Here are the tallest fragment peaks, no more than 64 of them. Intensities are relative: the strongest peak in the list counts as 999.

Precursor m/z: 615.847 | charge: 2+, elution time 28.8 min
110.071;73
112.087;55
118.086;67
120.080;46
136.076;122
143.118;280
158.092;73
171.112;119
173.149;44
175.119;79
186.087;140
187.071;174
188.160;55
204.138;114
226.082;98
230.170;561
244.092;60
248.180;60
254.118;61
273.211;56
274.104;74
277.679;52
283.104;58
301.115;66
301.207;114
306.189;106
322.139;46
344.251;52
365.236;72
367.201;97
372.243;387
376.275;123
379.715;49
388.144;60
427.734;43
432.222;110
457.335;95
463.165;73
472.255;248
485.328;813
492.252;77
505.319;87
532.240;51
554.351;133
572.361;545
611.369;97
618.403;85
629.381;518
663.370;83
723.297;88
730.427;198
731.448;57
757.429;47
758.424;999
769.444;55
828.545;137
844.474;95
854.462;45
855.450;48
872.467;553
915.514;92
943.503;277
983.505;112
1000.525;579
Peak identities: 118.086 y1; 301.207 b1; 372.243 b2; 485.328 b3; 572.361 b4; 629.381 b5; 758.424 b6; 872.467 b7; 943.503 b8; 1000.525 b9; 554.351 b4-H2O; 611.369 b5-H2O; 854.462 b7-H2O; 983.505 b9-NH3; 273.211 a1; 344.251 a2; 457.335 a3; 730.427 a6; 844.474 a7; 915.514 a8; 143.118 int GL-CO; 158.092 int NA-CO; 171.112 int GL; 186.087 int NA; 187.071 int GE; 226.082 int EN-H2O; 244.092 int EN; 274.104 int SGE; 283.104 int GEN-H2O; 301.115 int GEN; 388.144 int SGEN; 230.170 whole tag
Likeliest peptide: (tmt)-AAISGENAGLV - 99%
Mods: a TMT 6/10/11-plex tag on the N-terminus
Calculated mass: 1229.6819 Da
Source protein: Inter-alpha-trypsin inhibitor heavy chain H1 (ITIH1, P19827)
Position in protein: 126-136
Taxon: Homo sapiens
Precursor neutral mass: 1229.679 Da
Specificity: one end was not made by the enzyme
Stretches of unproven order: none

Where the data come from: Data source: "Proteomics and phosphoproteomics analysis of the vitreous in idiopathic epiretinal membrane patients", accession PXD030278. The biological source of the sample is Homo sapiens. Sample conditions: material: vitreous humor. Peptides were generated by digestion with trypsin. Spectra were recorded on Orbitrap Exploris 480 using HCD fragmentation.